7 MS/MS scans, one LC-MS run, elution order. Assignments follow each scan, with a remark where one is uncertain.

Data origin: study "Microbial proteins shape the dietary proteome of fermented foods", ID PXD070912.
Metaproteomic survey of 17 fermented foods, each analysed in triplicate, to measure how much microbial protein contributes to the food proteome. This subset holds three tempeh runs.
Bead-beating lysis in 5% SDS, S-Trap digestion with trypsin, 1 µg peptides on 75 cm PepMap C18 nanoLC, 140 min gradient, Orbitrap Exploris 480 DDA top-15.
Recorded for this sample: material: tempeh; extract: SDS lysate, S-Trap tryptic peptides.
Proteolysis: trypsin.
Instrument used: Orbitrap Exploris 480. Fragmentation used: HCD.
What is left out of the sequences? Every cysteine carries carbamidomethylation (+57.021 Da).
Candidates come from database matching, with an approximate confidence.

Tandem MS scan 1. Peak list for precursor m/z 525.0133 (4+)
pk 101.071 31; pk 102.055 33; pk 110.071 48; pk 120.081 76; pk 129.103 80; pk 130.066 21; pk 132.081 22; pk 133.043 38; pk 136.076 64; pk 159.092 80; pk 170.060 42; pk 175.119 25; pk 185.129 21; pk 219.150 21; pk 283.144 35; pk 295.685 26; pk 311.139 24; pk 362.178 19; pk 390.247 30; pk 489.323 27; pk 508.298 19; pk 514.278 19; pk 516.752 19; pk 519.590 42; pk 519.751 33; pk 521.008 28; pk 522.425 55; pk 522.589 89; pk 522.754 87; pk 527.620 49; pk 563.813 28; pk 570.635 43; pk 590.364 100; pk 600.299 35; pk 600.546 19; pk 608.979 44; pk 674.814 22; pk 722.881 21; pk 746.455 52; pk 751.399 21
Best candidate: WNSQHPELQCAGVTVSKR (confidence 0.90)
Mods: only the fixed ones; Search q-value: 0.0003
Fragment ions: [(101.071, "imm Q"), (102.055, "imm E"), (110.071, "imm H"), (133.043, "imm C(cam)"), (159.092, "imm W"), (175.119, "y1"), (295.685, "y5^2"), (390.247, "y3"), (489.323, "y4"), (570.635, "y15^3"), (590.364, "y5"), (722.881, "y13^2"), (746.455, "y7")]

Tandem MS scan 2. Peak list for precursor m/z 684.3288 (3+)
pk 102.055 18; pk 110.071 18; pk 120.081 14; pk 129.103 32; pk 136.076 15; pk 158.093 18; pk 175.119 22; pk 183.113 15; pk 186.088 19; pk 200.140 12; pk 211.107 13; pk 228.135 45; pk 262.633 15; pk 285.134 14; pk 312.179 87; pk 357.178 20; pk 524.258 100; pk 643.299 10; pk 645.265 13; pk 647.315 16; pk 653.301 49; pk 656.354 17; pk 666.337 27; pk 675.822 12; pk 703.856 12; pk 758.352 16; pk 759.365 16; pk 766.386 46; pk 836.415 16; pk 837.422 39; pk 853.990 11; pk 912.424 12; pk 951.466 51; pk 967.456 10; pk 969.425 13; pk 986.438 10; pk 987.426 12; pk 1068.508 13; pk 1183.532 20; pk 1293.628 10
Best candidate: LNECQLNN[+0.9840]LNALEPDHR (confidence 0.45); else LNECQLN[+0.9840]NLNALEPDHR (confidence 0.45)
The site of the modification is ambiguous.
Fragment ions, taking the likeliest candidate: [(102.055, "imm E"), (110.071, "imm H"), (158.093, "y1-NH3"), (175.119, "y1"), (186.088, "int NA"), (200.140, "a2"), (211.107, "b2-NH3"), (228.135, "b2"), (262.633, "y4^2"), (312.179, "y2"), (357.178, "b3"), (524.258, "y4"), (645.265, "b5"), (647.315, "y11^2"), (653.301, "y5"), (703.856, "y12^2"), (758.352, "b6"), (759.365, "y13-NH3^2"), (766.386, "y6"), (837.422, "y7"), (912.424, "y15^2"), (951.466, "y8"), (987.426, "b8"), (1293.628, "y11")]

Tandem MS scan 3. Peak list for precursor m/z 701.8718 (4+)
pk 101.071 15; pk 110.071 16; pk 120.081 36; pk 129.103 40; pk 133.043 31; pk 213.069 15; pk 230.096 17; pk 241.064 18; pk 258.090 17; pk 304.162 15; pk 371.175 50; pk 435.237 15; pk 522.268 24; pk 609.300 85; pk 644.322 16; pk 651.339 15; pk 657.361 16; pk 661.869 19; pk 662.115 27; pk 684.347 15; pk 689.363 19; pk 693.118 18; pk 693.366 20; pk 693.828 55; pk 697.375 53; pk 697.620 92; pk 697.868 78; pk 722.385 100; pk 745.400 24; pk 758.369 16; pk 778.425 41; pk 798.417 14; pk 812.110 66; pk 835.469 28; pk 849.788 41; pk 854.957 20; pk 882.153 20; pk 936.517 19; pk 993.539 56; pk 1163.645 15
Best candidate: CPLTVVQSRN[+0.9840]ELDKGIGTIISSPYR (confidence 0.45); else CPLTVVQSR[+0.9840]NELDKGIGTIISSPYR (confidence 0.35); else CPLTVVQ[+0.9840]SRNELDKGIGTIISSPYR (confidence 0.10); else CPLTVVQSRNELDKGIGTIISSPYR picked at isotope +1 (confidence 0.05)
Fragment ions, taking the likeliest candidate: [(101.071, "imm Q"), (133.043, "a1"), (230.096, "a2"), (258.090, "b2"), (371.175, "b3"), (435.237, "y3"), (522.268, "y4"), (609.300, "y5"), (661.869, "y24^4"), (662.115, "y24^4 M+1"), (697.375, "precursor-H2O^4"), (697.620, "precursor-NH3^4"), (697.868, "precursor-NH3^4 M+1"), (722.385, "y6"), (745.400, "y20^3"), (778.425, "y21^3"), (798.417, "b7"), (812.110, "y22^3"), (835.469, "y7"), (882.153, "y24^3"), (936.517, "y8"), (993.539, "y9"), (1163.645, "y11")]

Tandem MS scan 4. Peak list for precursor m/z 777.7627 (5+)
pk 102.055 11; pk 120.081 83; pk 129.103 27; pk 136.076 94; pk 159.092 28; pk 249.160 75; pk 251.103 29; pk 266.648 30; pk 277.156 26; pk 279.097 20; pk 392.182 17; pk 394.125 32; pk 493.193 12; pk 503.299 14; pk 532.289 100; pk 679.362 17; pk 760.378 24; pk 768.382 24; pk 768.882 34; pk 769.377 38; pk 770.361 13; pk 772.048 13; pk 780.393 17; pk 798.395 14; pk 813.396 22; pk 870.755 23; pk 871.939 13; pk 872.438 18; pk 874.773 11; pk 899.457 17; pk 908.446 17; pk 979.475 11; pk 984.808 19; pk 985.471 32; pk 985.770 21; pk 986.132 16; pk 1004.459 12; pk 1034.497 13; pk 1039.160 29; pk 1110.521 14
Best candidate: IYDYDVYNDLGDPDKGENHARPVLGGN[+0.9840]DTFPYPR picked at isotope +1 (confidence 0.35); else IYDYDVYN[+0.9840]DLGDPDKGENHARPVLGGN[+0.9840]DTFPYPR (confidence 0.20); else IYDYDVYNDLGDPDKGEN[+0.9840]HARPVLGGN[+0.9840]DTFPYPR (confidence 0.20)
Fragment ions, taking the likeliest candidate: [(102.055, "imm E"), (120.081, "imm F"), (136.076, "imm Y"), (249.160, "a2"), (251.103, "int YD-CO"), (266.648, "y4^2"), (277.156, "b2"), (279.097, "int YD"), (392.182, "b3"), (394.125, "int DYD"), (493.193, "int DYDV"), (532.289, "y4"), (679.362, "y5"), (780.393, "y6"), (813.396, "y22^3"), (870.755, "y24^3"), (899.457, "y16^2"), (908.446, "y25^3"), (984.808, "y27^3"), (1039.160, "y28^3"), (1110.521, "y30^3")]

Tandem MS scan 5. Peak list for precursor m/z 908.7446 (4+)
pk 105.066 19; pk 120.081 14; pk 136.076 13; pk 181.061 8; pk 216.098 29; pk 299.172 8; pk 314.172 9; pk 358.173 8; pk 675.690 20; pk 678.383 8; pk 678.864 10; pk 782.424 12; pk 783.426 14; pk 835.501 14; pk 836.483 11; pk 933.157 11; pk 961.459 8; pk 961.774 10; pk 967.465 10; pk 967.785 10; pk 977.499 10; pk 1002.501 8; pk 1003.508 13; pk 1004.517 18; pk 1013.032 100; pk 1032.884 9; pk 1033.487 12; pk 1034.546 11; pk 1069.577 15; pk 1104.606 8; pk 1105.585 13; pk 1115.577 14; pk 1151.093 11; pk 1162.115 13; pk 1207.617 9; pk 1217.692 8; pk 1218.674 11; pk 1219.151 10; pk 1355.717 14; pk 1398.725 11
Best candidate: APIAVGNVIPDGILAYLDEENKPQTVSIHSLATGK picked at isotope +1 (confidence 0.60)
Fragment ions: [(136.076, "imm Y"), (782.424, "y15-NH3^2"), (835.501, "b9"), (977.499, "y18^2"), (1104.606, "b12"), (1115.577, "y20^2"), (1151.093, "y21^2"), (1217.692, "b13"), (1398.725, "y26^2")]

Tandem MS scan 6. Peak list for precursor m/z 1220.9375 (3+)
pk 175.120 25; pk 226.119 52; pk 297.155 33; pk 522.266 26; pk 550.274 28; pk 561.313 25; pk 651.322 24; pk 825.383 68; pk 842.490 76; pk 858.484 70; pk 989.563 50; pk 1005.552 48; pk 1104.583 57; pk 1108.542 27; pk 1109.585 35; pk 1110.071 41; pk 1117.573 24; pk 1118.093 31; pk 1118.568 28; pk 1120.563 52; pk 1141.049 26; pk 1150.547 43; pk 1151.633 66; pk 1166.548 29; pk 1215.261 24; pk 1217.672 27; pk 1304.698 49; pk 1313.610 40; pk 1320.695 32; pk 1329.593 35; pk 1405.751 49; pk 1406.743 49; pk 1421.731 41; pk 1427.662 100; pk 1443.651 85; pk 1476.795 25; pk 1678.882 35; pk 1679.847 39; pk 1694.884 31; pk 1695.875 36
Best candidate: HNIGQTSSPDIYNP[+15.9949]QAGSVTTATSLDFPALSWLR (confidence 0.30); else HNIGQTSSP[+15.9949]DIYNPQAGSVTTATSLDFPALSWLR (confidence 0.05)
The site of the modification is ambiguous.
Fragment ions, taking the likeliest candidate: [(175.120, "y1"), (550.274, "b5"), (561.313, "y4"), (651.322, "b6"), (825.383, "b8"), (842.490, "y7"), (989.563, "y8"), (1104.583, "y9"), (1117.573, "y21^2"), (1150.547, "b11"), (1215.261, "precursor-NH3^3"), (1217.672, "y10"), (1304.698, "y11"), (1313.610, "b12"), (1405.751, "y12"), (1406.743, "y12 M+1"), (1427.662, "b13"), (1476.795, "y13"), (1678.882, "y15")]

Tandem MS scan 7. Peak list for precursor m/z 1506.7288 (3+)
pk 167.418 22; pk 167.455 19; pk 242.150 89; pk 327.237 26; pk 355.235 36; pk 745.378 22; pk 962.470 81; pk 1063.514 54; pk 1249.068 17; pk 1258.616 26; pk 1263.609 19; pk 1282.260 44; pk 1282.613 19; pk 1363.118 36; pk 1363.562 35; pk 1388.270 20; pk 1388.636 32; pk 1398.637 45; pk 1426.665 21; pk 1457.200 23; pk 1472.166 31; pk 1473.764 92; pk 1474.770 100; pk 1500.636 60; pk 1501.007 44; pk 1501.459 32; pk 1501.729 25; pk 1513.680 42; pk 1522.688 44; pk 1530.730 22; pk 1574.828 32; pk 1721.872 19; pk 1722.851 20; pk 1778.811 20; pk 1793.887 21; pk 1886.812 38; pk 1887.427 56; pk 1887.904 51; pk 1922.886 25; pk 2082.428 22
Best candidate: GALIFGDAPN[+0.9840]NMQQFHN[+0.9840]QDIFHDLAFTPLTVTPQGEYNVR (confidence 0.30); else GALIFGDAPNN[+0.9840]MQQFHN[+0.9840]QDIFHDLAFTPLTVTPQGEYNVR (confidence 0.15); else GALIFGDAPN[+0.9840]NMQQFHNQ[+0.9840]DIFHDLAFTPLTVTPQGEYNVR (confidence 0.10); else GALIFGDAPNNMQ[+0.9840]QFHN[+0.9840]QDIFHDLAFTPLTVTPQGEYNVR (confidence 0.10)
The site of the modification is ambiguous.
Fragment ions, taking the likeliest candidate: [(242.150, "b3"), (327.237, "a4"), (355.235, "b4"), (745.378, "b8"), (962.470, "y8"), (1063.514, "y9"), (1258.616, "y22-NH3^2"), (1263.609, "y11"), (1457.200, "y25^2"), (1473.764, "y13"), (1474.770, "y13 M+1"), (1501.007, "precursor-NH3^3"), (1530.730, "y26^2"), (1574.828, "y14"), (1721.872, "y15"), (1778.811, "b32^2"), (1922.886, "y33^2"), (2082.428, "y36^2")]